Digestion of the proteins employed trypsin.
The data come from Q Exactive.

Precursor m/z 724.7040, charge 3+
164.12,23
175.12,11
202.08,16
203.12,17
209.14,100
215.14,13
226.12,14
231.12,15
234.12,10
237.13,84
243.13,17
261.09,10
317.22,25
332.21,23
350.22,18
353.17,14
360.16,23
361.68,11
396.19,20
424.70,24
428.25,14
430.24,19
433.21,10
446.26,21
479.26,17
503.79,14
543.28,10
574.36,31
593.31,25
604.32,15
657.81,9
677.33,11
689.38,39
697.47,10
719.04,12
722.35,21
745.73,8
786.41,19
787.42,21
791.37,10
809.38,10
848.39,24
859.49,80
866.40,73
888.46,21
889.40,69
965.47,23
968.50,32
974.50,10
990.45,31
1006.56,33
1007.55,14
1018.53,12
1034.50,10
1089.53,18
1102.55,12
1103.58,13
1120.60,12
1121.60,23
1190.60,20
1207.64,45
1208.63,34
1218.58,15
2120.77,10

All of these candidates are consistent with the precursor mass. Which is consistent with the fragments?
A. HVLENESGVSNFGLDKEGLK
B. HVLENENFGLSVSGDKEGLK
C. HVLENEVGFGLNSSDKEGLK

(A)

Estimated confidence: near certain, 99%
Ion assignments: 317.22 (y(3)) | 446.26 (y(4)) | 574.36 (y(5)) | 689.38 (y(6)) | 859.49 (y(8)) | 430.24 (y(8)++) | 1006.56 (y(9)) | 503.79 (y(9)++) | 1120.60 (y(10)) | 1207.64 (y(11)) | 604.32 (y(11)++) | 968.50 (y(18)++) | 237.13 (b(2)) | 350.22 (b(3)) | 479.26 (b(4)) | 593.31 (b(5)) | 722.35 (b(6)) | 361.68 (b(6)++) | 809.38 (b(7)) | 866.40 (b(8)) | 965.47 (b(9)) | 428.25 (y(4)-H2O) | 1103.58 (y(10)-NH3) | 1190.60 (y(11)-NH3) | 332.21 (b(3)-H2O) | 353.17 (b(6)-NH3++) | 791.37 (b(7)-H2O) | 396.19 (b(7)-H2O++) | 848.39 (b(8)-H2O) | 424.70 (b(8)-H2O++) | 1034.50 (b(10)-H2O) | 209.14 (a(2)) | 719.04 (precursor-NH3+++) | 202.08 (internal-SN) | 215.14 (internal-LE-CO) | 243.13 (internal-LE) | 433.21 (internal-FGLD)